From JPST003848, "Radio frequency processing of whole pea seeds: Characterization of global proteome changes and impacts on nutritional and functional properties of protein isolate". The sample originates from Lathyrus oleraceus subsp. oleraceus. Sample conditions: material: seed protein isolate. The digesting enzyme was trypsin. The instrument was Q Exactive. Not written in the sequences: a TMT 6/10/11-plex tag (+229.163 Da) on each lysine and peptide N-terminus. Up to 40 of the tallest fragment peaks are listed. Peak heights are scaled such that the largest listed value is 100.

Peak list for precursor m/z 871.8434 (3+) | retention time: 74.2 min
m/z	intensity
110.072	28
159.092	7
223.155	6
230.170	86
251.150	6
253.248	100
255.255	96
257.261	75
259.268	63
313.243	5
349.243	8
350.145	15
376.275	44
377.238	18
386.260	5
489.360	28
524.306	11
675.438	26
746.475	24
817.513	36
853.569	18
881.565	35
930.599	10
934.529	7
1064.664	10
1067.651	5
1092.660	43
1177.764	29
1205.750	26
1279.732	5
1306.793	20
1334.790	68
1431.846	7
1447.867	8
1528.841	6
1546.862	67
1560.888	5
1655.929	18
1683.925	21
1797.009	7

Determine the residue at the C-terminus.
Lysine, symbol K.

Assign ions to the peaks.
y1 = 376.28, y2 = 489.36, y3 = 675.44, y4 = 746.48, y5 = 817.51, y6 = 930.60, y7 = 1067.65, y9 = 1279.73, b1 = 377.24, b2 = 524.31, b3 = 881.57, b5 = 1092.66, b6 = 1205.75, b7 = 1334.79, b8 = 1431.85, b9 = 1546.86, b10 = 1683.93, b11 = 1797.01, b12^2 = 934.53, a1 = 349.24, a3 = 853.57, a5 = 1064.66, a7 = 1306.79, a10 = 1655.93, internal HL-CO = 223.16, internal HL = 251.15, internal PDH = 350.15, immonium H = 110.07, immonium W = 159.09, whole tag = 230.17

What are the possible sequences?
#1 FFKPNLEPDHLAAWLK	99%

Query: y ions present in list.
y1, y2, y3, y4, y5, y6, y7 and y9.

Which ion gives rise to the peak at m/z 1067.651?
That's y7 at m/z 1067.651, in other words the last 7 residues (HLAAWLK), charge 1+.